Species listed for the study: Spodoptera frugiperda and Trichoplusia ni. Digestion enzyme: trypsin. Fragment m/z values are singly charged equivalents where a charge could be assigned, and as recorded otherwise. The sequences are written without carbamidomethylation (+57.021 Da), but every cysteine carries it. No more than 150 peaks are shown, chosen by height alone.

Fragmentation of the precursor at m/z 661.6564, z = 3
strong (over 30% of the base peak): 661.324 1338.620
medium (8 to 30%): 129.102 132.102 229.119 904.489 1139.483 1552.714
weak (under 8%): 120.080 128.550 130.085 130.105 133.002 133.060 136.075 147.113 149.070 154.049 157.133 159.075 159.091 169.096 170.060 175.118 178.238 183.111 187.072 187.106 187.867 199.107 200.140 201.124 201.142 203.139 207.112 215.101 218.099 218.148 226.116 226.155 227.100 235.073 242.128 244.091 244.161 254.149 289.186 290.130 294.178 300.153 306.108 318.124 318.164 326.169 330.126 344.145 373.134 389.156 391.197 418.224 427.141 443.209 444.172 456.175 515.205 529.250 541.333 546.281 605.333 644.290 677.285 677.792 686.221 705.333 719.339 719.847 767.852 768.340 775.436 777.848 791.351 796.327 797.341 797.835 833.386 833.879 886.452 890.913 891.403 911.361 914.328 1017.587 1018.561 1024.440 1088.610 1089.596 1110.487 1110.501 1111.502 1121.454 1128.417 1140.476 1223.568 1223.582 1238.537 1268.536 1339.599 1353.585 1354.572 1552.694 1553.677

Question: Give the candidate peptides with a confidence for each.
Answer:
- AKPKPQDDDDLDVDIDAI, 99%

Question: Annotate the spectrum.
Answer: 132.102 is y1, 183.111 is b2-NH3, 200.140 is b2, 201.142 is b2 13C, 203.139 is y2, 300.153 is y3-H2O, 318.164 is y3, 330.126 is int DVD, 344.145 is int DDL, 456.175 is int PQDD, 546.281 is y5, 686.221 is int PQDDDD, 719.339 is b13^2+, 719.847 is b13^2+ 13C, 767.852 is b14-H2O^2+, 768.340 is b14-NH3^2+, 833.386 is b15^2+, 890.913 is b16^2+, 1110.501 is b10, 1111.502 is b10 13C, 1223.582 is b11, 1338.620 is b12, 1552.714 is b14